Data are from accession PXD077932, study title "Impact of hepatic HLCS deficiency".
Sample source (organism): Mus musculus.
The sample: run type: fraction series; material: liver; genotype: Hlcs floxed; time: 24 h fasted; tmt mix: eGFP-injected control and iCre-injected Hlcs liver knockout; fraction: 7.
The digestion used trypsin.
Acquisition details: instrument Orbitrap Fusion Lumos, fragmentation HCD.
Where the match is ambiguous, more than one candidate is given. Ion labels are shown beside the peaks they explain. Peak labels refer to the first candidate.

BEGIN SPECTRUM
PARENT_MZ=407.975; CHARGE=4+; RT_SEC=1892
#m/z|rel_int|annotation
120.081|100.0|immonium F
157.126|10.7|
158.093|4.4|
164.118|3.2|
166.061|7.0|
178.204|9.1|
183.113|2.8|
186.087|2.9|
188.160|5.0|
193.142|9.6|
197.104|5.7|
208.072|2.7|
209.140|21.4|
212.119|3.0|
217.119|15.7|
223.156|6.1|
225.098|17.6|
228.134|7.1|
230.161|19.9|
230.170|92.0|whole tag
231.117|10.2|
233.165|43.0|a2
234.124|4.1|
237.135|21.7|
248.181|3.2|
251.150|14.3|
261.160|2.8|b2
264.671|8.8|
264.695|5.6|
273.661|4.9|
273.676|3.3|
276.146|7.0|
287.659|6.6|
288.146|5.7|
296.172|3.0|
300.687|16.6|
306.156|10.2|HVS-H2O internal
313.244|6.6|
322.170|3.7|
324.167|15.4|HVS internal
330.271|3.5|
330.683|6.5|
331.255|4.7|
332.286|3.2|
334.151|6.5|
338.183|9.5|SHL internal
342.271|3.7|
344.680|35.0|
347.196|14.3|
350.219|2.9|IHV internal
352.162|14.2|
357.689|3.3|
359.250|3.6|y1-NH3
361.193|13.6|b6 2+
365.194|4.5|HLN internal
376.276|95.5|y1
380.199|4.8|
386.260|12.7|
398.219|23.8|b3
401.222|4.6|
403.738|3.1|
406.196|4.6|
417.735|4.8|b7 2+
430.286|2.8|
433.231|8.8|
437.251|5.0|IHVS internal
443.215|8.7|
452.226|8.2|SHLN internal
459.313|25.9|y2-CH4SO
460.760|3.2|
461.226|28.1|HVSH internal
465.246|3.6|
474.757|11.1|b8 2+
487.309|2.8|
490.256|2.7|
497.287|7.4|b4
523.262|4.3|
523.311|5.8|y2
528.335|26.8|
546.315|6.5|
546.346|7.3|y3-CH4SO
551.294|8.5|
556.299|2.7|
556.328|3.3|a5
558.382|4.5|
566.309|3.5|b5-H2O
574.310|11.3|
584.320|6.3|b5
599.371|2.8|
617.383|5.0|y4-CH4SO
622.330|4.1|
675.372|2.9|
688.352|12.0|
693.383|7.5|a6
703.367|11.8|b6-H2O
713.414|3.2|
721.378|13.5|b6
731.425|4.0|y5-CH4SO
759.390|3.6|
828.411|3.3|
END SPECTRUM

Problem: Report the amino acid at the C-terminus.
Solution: K (lysine).

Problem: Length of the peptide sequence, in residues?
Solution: 12 residues in total.

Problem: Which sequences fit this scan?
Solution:
1) FIHVSHLNASM[Oxidation]K[TMT6plex]: 99%

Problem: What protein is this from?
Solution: NADH dehydrogenase [ubiquinone] 1 alpha subcomplex subunit 9, mitochondrial (Ndufa9, Q9DC69), residues 164 to 175.

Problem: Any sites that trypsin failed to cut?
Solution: Missed sites: 0.